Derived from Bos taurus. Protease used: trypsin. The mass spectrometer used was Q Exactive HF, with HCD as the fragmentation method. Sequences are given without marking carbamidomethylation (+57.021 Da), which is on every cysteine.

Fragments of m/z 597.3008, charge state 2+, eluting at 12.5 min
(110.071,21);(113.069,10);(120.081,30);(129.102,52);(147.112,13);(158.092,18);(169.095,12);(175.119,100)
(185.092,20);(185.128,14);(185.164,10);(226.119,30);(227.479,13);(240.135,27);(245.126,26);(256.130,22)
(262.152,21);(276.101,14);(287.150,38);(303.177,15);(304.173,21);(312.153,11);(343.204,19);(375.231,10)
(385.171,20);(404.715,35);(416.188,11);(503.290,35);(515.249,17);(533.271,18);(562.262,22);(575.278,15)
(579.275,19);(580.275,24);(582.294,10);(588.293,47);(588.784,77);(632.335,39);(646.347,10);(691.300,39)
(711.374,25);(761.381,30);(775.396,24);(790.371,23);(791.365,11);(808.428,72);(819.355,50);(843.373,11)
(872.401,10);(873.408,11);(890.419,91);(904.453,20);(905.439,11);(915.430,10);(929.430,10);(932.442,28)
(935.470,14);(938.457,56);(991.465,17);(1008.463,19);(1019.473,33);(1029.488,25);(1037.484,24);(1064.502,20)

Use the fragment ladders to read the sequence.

The precursor at m/z 597.3008, charge 2+, has a neutral mass of 1192.587 Da.

y series from the C-terminal end, starting value H2O + H+ (19.018):
y1 175.119: +156.101 = R
y2 262.152: +87.033 = S
y3 375.231: +113.079 = L/I
y4 503.290: +128.059 = Q
y5 632.335: +129.045 = E
y6 761.381: +129.046 = E
y7 890.419: +129.038 = E
Delta (MH+ - last y): 303.18 = possibly F + R

The b series goes from the N-terminus, and its starting value is a proton (1.007):
b2 304.173: +303.166 = possibly F + R
b4 562.262: +258.089 = a gap consistent with E + E
b5 691.300: +129.038 = E
b6 819.355: +128.055 = Q
b7 932.442: +113.087 = L/I
b8 1019.473: +87.031 = S
Subtract the last b ion from the whole peptide (MH+, less water): 156.11 = R

Partial sequence: <303.166>EEEQLSR. L is written for L/I.

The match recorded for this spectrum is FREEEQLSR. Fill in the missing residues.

- FR: calculated 303.170, observed 303.166
The whole peptide comes to 1192.584 Da, against 1192.587 measured.

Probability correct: 0.99
Peak labels: 120.081 (immonium F); 158.092 (y1-NH3); 175.119 (y1); 245.126 (y2-NH3); 262.152 (y2); 287.150 (b2-NH3); 304.173 (b2); 375.231 (y3); 416.188 (b3-NH3); 503.290 (y4); 515.249 (y8-NH3 2+); 562.262 (b4); 588.293 (precursor-H2O 2+); 588.784 (precursor-NH3 2+); 632.335 (y5); 691.300 (b5); 761.381 (y6); 791.365 (a6); 819.355 (b6); 872.401 (y7-H2O); 873.408 (y7-NH3); 890.419 (y7); 904.453 (a7); 915.430 (b7-NH3); 932.442 (b7); 1019.473 (b8); 1029.488 (y8-NH3)